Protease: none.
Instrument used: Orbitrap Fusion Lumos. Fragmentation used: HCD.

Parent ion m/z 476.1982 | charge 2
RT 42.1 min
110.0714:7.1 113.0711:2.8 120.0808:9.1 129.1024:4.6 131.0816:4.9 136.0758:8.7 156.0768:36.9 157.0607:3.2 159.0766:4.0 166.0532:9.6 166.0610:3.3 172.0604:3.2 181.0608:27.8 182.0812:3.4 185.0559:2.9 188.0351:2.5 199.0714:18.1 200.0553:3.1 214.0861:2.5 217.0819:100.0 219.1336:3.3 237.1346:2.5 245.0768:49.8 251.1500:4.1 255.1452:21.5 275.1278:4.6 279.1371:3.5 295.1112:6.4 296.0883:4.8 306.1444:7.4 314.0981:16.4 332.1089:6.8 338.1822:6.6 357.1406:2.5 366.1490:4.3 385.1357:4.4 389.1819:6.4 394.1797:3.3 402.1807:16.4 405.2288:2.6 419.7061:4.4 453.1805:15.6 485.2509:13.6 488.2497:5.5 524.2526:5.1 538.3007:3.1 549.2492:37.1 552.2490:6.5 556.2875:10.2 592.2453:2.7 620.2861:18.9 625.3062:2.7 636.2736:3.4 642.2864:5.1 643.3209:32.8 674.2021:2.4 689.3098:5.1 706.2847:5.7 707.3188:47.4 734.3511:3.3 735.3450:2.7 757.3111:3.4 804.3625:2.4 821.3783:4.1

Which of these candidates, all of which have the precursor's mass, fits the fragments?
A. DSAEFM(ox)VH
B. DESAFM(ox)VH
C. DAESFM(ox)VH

The answer is DESAFM(ox)VH, option B.

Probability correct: 99%
Assignments:
- 110.0714: immonium H
- 120.0808: immonium F
- 131.0816: internal SA-CO
- 156.0768: y1
- 159.0766: internal SA
- 217.0819: a2
- 237.1346: y2-H2O
- 245.0768: b2
- 255.1452: y2
- 275.1278: y4 2+
- 295.1112: internal FM(ox)
- 306.1444: internal SAF
- 314.0981: b3-H2O
- 332.1089: b3
- 338.1822: y3-CH4SO
- 366.1490: internal AFM(ox)
- 385.1357: b4-H2O
- 394.1797: internal FM(ox)V
- 402.1807: y3
- 453.1805: internal SAFM(ox)
- 485.2509: y4-CH4SO
- 549.2492: y4
- 556.2875: y5-CH4SO
- 620.2861: y5
- 643.3209: y6-CH4SO
- 689.3098: y6-H2O
- 707.3188: y6